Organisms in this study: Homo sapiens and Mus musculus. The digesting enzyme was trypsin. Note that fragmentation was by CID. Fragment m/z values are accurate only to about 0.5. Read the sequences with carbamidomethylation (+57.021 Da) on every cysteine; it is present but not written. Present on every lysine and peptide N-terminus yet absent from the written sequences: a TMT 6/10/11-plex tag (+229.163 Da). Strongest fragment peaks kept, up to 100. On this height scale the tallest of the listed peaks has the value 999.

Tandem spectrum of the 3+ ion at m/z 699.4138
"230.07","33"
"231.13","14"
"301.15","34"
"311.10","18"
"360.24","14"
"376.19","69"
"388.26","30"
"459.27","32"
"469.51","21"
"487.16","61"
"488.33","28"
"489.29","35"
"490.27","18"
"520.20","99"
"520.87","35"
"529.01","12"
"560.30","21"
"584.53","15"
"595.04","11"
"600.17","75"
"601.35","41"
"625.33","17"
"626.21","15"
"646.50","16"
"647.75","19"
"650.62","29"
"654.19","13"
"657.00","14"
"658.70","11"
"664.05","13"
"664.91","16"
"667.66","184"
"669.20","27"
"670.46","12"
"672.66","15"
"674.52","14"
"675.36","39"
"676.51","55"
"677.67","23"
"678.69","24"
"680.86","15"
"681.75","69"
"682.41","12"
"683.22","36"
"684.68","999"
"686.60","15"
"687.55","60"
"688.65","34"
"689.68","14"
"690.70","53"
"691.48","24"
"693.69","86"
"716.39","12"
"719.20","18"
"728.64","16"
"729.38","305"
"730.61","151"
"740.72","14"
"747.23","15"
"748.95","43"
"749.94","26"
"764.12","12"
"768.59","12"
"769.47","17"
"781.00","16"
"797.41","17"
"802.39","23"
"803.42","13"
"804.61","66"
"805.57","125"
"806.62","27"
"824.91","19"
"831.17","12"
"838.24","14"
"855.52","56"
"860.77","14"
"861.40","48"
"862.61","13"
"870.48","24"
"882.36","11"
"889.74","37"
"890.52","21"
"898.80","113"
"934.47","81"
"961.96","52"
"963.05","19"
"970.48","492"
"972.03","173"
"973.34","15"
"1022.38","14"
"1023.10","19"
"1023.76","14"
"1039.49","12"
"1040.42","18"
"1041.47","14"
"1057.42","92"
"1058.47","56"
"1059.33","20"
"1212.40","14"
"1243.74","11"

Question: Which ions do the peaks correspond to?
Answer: b1 = 301.15, y1 = 376.19, b2 = 388.26, a3 = 459.27, b3 = 487.16, y2 = 489.29, b8^2+ or y9-H2O^2+ = 520.20, y3 = 560.30, b4 = 600.17, b12^2+ = 683.22, y12^2+ = 684.68, precursor-H2O^3+ = 693.69, b5 = 729.38, y13^2+ = 748.95, y6 = 802.39, y6 isotope = 803.42, b15^2+ = 804.61, y14^2+ = 805.57, y16^2+ = 898.80, y9 = 1057.42, y9 isotope = 1058.47

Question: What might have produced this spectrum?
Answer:
* ASVLEPGRPASAGNALK 0.99

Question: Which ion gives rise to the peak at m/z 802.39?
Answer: You are looking at y6 at m/z 802.39, which corresponds to the last 6 residues (AGNALK), charge 1+.

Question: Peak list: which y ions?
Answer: y1, y2, y3, y6, y9, y12, y13, y14 and y16.